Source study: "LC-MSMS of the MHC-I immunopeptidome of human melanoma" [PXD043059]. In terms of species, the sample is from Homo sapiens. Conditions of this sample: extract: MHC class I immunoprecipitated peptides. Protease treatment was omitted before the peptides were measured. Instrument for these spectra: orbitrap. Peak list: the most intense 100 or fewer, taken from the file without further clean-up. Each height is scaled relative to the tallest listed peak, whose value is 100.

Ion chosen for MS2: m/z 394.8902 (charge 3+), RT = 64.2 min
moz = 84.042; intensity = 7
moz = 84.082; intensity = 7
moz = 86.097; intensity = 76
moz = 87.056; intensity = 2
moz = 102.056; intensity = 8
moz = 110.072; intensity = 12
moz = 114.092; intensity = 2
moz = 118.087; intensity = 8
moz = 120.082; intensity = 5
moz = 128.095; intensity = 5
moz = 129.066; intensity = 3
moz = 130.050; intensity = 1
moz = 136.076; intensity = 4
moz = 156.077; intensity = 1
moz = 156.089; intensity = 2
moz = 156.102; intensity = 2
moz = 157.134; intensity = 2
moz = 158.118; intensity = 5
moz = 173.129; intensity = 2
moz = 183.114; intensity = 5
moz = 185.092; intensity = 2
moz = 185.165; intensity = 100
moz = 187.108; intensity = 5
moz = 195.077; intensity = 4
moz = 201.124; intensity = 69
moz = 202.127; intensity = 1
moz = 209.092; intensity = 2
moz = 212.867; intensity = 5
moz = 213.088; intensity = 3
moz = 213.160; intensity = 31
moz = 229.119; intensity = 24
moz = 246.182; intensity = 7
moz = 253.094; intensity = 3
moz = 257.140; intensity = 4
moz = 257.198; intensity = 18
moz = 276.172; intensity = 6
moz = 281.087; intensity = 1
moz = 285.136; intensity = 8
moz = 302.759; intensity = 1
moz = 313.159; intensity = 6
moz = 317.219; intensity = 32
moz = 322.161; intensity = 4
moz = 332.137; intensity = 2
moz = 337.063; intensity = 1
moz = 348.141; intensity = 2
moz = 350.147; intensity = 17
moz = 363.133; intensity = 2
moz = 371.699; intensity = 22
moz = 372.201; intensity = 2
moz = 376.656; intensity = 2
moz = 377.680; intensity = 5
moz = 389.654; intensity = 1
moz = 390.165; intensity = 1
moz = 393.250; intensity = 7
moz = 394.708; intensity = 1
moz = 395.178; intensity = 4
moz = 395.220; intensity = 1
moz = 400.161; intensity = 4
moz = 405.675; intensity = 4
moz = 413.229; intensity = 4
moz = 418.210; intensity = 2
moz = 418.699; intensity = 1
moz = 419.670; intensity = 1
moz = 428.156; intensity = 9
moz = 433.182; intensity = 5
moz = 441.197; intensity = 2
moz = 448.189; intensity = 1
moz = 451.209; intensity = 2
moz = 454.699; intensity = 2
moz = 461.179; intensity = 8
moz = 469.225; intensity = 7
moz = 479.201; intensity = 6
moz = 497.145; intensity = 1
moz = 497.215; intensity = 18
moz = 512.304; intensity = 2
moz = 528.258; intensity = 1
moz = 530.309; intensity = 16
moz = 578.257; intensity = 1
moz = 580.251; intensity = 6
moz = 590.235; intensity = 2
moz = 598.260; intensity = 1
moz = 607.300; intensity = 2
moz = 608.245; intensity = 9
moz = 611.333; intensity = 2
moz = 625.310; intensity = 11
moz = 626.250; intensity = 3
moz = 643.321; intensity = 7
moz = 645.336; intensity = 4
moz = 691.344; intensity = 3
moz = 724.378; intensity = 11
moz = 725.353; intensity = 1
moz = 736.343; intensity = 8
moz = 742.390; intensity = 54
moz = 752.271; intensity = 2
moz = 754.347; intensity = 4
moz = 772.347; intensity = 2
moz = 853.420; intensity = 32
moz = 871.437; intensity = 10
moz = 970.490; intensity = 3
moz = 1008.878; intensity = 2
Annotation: 118.087 y1 +V, 246.182 y2 +K, 393.250 y3 +F, 530.309 y4 +H, 645.336 y5 +D, 742.390 y6 +P, 371.699 y6++, 871.437 y7 +E, 213.160 b2 +VL, 724.378 y6-H2O, 853.420 y7-H2O, 185.165 a2, 185.092 int PD-CO, 201.124 int VE-CO, 213.088 int PD, 229.119 int VE, 253.094 int DH, 257.140 int HF-CO, 276.172 int FK, 285.136 int HF, 350.147 int PDH, 400.161 int DHF, 413.229 int HFK, 441.197 int VEPD, 497.215 int PDHF, 528.258 int DHFK, 625.310 int PDHFK, 84.082 immonium K-NH3, 86.097 immonium L/I, 102.056 immonium E, 110.072 immonium H, 120.082 immonium F, 202.127 int VE-CO 13C, 372.201 y6++ 13C
Candidate sequences:
1) VLVEPDHFKV - 0.99
Molecular formula: C56H87N13O15
Share of listed intensity explained: 70%
Bond coverage: 8 of 9
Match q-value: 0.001
Taxon: Homo sapiens
Observed mass: 1181.649 Da
Order taken from the database: V1-L2